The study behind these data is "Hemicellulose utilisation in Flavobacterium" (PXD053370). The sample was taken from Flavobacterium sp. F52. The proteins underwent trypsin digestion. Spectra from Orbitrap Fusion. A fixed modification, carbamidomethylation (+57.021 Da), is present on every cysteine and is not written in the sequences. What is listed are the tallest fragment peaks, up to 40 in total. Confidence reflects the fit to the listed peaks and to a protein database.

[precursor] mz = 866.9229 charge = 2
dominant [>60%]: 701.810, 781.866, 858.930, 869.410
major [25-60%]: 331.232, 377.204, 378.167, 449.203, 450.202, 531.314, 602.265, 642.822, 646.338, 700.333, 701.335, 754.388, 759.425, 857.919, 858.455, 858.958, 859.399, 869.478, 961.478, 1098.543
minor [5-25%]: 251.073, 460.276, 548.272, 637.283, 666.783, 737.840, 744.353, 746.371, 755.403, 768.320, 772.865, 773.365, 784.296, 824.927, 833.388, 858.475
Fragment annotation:
331.232: y3
460.276: y4
531.314: y5
646.338: y6
759.425: y7
961.478: y9
1098.543: y10
642.822: y12++
700.333: y13++
781.866: y14++
449.203: b4
548.272: b5
859.399: b8
637.283: b12++
701.810: b13++
772.865: y14-H2O++
773.365: y14-NH3++
857.919: prec-H2O++
378.167: internal VYD
Top hit: AVYDVSHSDIDAEALK
Conf.: 0.99
PTMs: none; Elemental formula: C75H117N19O28; Precursor mass error: -0.2 ppm; Matched intensity: 51%; Bond coverage: 12 of 15; Measured neutral mass: 1731.831 Da